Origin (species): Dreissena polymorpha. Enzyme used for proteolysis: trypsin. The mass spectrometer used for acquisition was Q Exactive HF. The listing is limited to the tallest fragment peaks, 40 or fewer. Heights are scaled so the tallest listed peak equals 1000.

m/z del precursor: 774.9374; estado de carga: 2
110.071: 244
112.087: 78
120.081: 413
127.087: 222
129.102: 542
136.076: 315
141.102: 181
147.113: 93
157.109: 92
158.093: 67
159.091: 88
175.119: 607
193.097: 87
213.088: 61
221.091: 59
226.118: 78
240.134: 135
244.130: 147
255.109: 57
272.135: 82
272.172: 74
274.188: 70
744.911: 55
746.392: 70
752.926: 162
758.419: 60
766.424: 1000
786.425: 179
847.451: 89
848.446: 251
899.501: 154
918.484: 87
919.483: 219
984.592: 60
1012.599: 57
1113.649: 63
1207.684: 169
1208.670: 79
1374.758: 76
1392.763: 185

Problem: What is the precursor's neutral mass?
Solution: First m/z − 1.00728, then × 2: 1547.860 Da.

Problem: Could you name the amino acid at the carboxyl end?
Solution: R (arginine).

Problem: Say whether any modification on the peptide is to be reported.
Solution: The answer is no.

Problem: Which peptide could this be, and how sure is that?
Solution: RGQPFTVIITFNR, very high

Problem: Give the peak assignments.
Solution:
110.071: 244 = unknown
112.087: 78 = R-NH3 immonium
120.081: 413 = F immonium
127.087: 222 = unknown
129.102: 542 = unknown
136.076: 315 = unknown
141.102: 181 = unknown
147.113: 93 = unknown
157.109: 92 = y1-H2O+
158.093: 67 = y1-NH3+
159.091: 88 = unknown
175.119: 607 = y1+
193.097: 87 = unknown
213.088: 61 = unknown
221.091: 59 = unknown
226.118: 78 = int QP
240.134: 135 = unknown
244.130: 147 = unknown
255.109: 57 = unknown
272.135: 82 = y2-NH3+
272.172: 74 = unknown
274.188: 70 = unknown
744.911: 55 = unknown
746.392: 70 = unknown
752.926: 162 = unknown
758.419: 60 = unknown
766.424: 1000 = p-NH3++
786.425: 179 = b7+
847.451: 89 = unknown
848.446: 251 = unknown
899.501: 154 = b8+
918.484: 87 = unknown
919.483: 219 = unknown
984.592: 60 = unknown
1012.599: 57 = b9+
1113.649: 63 = b10+
1207.684: 169 = y10+
1208.670: 79 = unknown
1374.758: 76 = b12+
1392.763: 185 = y12+